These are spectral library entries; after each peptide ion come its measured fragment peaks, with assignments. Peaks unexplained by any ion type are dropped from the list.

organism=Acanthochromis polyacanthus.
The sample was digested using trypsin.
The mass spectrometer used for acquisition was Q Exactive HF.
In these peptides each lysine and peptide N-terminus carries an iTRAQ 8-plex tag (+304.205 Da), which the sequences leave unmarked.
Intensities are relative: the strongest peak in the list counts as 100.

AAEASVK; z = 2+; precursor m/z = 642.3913
```
(305.210 31) (tag ion)
(376.247 100) (b1)
(447.283 24) (b2)
(451.315 58) (y1)
(550.385 8) (y2)
(576.328 21) (b3)
(637.412 8) (y3)
(647.365 18) (b4)
(708.452 6) (y4)
(716.382 7) (b5-H2O)
(734.395 18) (b5)
(833.458 18) (b6)
(908.532 20) (y6)
```
ID confidence: 99%

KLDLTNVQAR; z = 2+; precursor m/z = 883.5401
```
(175.119 73) (y1)
(246.156 17) (y2)
(737.508 50) (b1)
(801.457 100) (y7)
(875.024 17) (p-NH3++)
(916.485 27) (y8)
(965.620 39) (b3)
(1029.569 57) (y9)
```
ID confidence: 99%